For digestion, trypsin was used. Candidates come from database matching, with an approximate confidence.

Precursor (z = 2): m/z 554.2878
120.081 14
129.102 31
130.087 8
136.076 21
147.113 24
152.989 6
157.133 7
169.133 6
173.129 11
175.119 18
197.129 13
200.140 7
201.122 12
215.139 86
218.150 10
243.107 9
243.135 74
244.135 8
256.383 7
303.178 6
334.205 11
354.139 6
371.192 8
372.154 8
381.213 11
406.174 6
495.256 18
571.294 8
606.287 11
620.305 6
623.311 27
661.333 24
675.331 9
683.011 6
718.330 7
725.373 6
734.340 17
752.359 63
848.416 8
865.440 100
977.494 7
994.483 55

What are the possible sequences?
IEIEQNYAK
Conf.: 99%

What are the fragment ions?
147.113 y1, 218.150 y2, 381.213 y3, 495.256 y4, 623.311 y5, 752.359 y6, 865.440 y7, 994.483 y8, 243.135 b2, 129.102 y1-H2O, 130.087 y1-NH3, 200.140 y2-H2O, 201.122 y2-NH3, 606.287 y5-NH3, 734.340 y6-H2O, 848.416 y7-NH3, 215.139 a2, 243.107 internal QN, 354.139 internal EQN-H2O, 371.192 internal IEQ, 372.154 internal EQN, 406.174 internal QNY, 136.076 Imm-Y

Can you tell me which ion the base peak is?
m/z 865.440 is identified as y7, representing the last 7 residues (IEQNYAK), charge 1+.

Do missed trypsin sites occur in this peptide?
No site was missed.

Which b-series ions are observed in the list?
b2.

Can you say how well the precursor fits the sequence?
The theoretical m/z is 554.2877, which gives an error of +0.2 ppm.